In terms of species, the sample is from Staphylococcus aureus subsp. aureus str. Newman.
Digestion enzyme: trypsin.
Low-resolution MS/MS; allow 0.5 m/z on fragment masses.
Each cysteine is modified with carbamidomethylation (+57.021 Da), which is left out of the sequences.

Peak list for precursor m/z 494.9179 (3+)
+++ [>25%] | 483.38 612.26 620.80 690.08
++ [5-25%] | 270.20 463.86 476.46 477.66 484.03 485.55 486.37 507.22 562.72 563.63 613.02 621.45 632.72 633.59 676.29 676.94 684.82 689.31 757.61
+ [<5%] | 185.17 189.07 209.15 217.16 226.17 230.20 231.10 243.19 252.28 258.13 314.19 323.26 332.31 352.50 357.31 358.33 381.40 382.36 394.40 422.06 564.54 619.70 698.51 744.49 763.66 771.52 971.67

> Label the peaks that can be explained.
270.20 y2; 463.86 y7 2+; 507.22 y8 2+; 620.80 y10 2+; 684.82 y11 2+; 243.19 b2; 357.31 b3; 226.17 b2-NH3; 477.66 b8-H2O 2+ or b8-NH3 2+; 612.26 y10-H2O 2+ or y10-NH3 2+

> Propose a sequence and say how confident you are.
NQNISYK(+8.01)DLEDK(+8.01) (near certain, 99%)

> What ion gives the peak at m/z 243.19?
The ion at m/z 243.19 is b2, corresponding to the first 2 residues (NQ), charge 1+.

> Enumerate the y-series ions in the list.
y2, y7, y8, y10 and y11.